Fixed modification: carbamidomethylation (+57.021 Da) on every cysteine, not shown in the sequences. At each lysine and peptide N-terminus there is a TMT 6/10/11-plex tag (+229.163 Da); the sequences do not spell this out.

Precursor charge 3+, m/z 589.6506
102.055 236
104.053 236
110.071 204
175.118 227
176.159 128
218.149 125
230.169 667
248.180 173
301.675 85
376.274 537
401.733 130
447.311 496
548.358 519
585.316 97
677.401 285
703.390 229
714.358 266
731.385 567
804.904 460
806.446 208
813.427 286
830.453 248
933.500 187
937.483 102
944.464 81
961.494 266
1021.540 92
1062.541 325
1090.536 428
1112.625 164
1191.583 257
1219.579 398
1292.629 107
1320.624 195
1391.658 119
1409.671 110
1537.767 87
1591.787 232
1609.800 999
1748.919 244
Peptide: SREEVMEETAK
Probability: 0.99
Alternative assignments: none in contention
Modifications: only the fixed ones | Calculated mass: 1765.9286 Da | Share of listed intensity explained: 69% | Backbone bonds with an ion: 8 of 10 | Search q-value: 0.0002 | Residues whose order the peaks leave open: S1-E3
Peak labels:
| m/z | ion |
|---|---|
| 102.055 | immonium E |
| 104.053 | immonium M |
| 230.169 | whole tag |
| 301.675 | b3++ |
| 376.274 | y1 |
| 447.311 | y2 |
| 548.358 | y3 |
| 585.316 | b3-NH3 |
| 677.401 | y4 |
| 703.390 | a4 |
| 714.358 | b4-NH3 |
| 731.385 | b4 |
| 806.446 | y5 |
| 813.427 | b5-NH3 |
| 830.453 | b5 |
| 933.500 | a6 |
| 937.483 | y6 |
| 944.464 | b6-NH3 |
| 961.494 | b6 |
| 1062.541 | a7 |
| 1090.536 | b7 |
| 1191.583 | a8 |
| 1219.579 | b8 |
| 1292.629 | a9 |
| 1320.624 | b9 |
| 1391.658 | b10 |

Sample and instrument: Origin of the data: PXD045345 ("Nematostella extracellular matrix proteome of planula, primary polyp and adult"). The analysed material came from Nematostella vectensis. Experimental condition: material: decellularized mesoglea (extracellular matrix). Enzyme: trypsin. The mass spectrometer was Q Exactive.